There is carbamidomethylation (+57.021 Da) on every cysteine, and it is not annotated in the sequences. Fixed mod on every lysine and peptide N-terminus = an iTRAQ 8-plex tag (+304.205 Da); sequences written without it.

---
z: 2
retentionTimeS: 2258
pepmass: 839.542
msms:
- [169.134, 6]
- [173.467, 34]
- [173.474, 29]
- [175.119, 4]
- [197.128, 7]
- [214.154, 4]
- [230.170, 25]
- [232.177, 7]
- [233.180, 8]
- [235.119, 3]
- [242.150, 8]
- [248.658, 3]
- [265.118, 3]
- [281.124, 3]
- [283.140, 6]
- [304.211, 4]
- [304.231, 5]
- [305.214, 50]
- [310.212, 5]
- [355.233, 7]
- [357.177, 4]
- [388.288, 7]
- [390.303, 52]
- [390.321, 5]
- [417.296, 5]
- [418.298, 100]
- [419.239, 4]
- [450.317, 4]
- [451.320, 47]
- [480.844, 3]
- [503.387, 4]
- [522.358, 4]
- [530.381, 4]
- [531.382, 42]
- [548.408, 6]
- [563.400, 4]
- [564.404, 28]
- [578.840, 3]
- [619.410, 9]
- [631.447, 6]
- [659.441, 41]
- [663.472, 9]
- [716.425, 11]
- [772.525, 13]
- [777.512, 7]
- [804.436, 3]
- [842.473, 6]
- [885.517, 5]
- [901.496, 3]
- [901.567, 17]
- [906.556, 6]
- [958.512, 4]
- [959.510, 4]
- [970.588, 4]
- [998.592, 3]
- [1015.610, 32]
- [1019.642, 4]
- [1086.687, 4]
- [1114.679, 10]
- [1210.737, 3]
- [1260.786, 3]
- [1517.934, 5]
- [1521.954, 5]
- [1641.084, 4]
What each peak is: 451.320 -> y1 +K | 564.404 -> y2 +L | 663.472 -> y3 +V | 777.512 -> y4 +N | 906.556 -> y5 +E | 1019.642 -> y6 +L | 1260.786 -> y8 +LQ | 418.298 -> b1 +I | 531.382 -> b2 +L | 659.441 -> b3 +Q | 772.525 -> b4 +L | 901.567 -> b5 +E | 1015.610 -> b6 +N | 1114.679 -> b7 +V | 998.592 -> b6-NH3 | 1210.737 -> b8-NH3 | 390.303 -> a1 | 503.387 -> a2 | 631.447 -> a3 | 1086.687 -> a7 | 214.154 -> internal LQ-CO | 242.150 -> internal LQ | 355.233 -> internal LQL | 357.177 -> internal LEN | 305.214 -> intact tag
Ranked matches:
#1 ILQLENVLK: 99%
PTMs: only the fixed ones | Backbone bonds with an ion: 8 of 8 | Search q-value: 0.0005 | Source protein: Translation initiation factor RLI1 (RLI1, Q03195) | Position in protein: 208-216 | Observed mass: 1677.069 Da | Stretches of unproven order: none

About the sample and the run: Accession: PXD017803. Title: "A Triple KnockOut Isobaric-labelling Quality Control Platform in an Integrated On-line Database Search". The sample was sourced from Saccharomyces cerevisiae. Peptides were generated by digestion with trypsin. Peptides were fragmented with HCD.